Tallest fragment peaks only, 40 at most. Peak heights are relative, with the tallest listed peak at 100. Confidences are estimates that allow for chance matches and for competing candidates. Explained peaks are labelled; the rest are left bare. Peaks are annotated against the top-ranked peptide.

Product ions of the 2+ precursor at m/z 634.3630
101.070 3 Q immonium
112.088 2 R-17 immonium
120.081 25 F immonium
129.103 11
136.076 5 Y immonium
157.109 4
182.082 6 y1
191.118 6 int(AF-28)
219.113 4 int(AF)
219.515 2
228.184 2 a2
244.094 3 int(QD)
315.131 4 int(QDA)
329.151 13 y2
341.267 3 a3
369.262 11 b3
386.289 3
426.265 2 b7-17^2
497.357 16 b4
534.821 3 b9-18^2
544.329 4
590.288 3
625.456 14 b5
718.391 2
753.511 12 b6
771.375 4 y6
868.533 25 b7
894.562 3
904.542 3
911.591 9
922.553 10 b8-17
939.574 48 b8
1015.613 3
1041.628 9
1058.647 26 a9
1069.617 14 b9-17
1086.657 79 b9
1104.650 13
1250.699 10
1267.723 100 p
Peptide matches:
1. RVLKKQDAFY	0.99
Modifications: none; Precursor mass error: +2.4 ppm; Species: Homo sapiens

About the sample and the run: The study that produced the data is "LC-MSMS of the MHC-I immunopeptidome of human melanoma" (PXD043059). The biological source of the sample is Homo sapiens. Experimental condition: extract: MHC class I immunoprecipitated peptides. Data were acquired on peptides that had not been treated with a protease. Run on orbitrap.